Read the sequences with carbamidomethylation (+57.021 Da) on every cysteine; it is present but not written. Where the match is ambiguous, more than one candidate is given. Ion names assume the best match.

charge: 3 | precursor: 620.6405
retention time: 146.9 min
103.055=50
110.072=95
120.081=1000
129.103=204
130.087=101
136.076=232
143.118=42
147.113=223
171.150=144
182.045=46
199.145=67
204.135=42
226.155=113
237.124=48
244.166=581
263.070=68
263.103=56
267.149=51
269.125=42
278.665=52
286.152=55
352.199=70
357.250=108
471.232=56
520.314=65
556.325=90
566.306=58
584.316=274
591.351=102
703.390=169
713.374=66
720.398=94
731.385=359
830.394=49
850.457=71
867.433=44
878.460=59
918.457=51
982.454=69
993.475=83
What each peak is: {"imm F": 120.081, "y1-H2O": 129.103, "y1-NH3": 130.087, "imm Y": 136.076, "y1": 147.113, "y2-H2O": 226.155, "y2": 244.166, "internal DM[+15.9949]": 263.070, "internal FD": 263.103, "b2-NH3": 269.125, "b2": 286.152, "y3": 357.250, "b4": 471.232, "y4": 520.314, "a5": 556.325, "b5-H2O": 566.306, "b5": 584.316, "y5": 591.351, "a6": 703.390, "b6-H2O": 713.374, "y6": 720.398, "b6": 731.385, "a7": 850.457, "y7": 867.433, "b7": 878.460, "y8-CH4SO": 918.457, "y8": 982.454, "b8": 993.475}
Interpretation: ERQGLFFDM[+15.9949]EAYLPK
Confidence in the match: firm
Lower-ranked matches: none found
Molecular formula: C85H126N20O25S | Calculated monoisotopic mass: 1858.8924 Da | Cleavages seen: 12 of 14 | Protein's organism: Homo sapiens | Measured neutral mass: 1858.900 Da | Order not fixed by the main ion series: E1-R2, Q3-G4

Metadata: Sample organism: Homo sapiens. Recorded for this sample: method: Q Exactive, LC-MS/MS. Peptides were produced with trypsin as the protease. Fragmentation mode: HCD.